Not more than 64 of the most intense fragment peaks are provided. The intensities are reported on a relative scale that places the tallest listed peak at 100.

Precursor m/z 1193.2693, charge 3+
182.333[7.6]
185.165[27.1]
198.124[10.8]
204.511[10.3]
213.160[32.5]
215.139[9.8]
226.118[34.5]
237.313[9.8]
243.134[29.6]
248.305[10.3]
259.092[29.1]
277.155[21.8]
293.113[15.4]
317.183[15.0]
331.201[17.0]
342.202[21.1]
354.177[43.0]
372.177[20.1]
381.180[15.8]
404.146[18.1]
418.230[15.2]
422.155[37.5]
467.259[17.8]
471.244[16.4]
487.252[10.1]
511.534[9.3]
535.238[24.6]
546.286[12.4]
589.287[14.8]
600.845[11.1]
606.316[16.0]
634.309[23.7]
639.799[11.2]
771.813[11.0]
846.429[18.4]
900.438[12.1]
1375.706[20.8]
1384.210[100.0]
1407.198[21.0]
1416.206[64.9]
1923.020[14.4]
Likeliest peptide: VLEEYLPQQLSDEEVEAAIREIIAQTGATSM(+15.99)K [uncertain, 60%]
Neutral mass: 3576.786 Da
Labelled peaks: y3 at 381.180, y26²⁺ at 1416.206, b2 at 213.160, b3 at 342.202, b4 at 471.244, b5 at 634.309, y3-CH4SO at 317.183, y4-CH4SO at 418.230, y6-CH4SO at 546.286, y9-CH4SO at 846.429, y26-CH4SO²⁺ at 1384.210, y26-H2O²⁺ at 1407.198, a2 at 185.165, a5 at 606.316, PQQ internal at 354.177, LEE internal at 372.177, EEY-H2O internal at 404.146, EEY internal at 422.155, LPQQ internal at 467.259, LEEY internal at 535.238

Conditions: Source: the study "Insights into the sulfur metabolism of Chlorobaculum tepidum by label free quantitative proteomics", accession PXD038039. organism=Chlorobaculum tepidum TLS. Sample details: material: whole cell lysate; time: 40 hours post incubation. Protease for the digest: trypsin. Note that fragmentation was by HCD.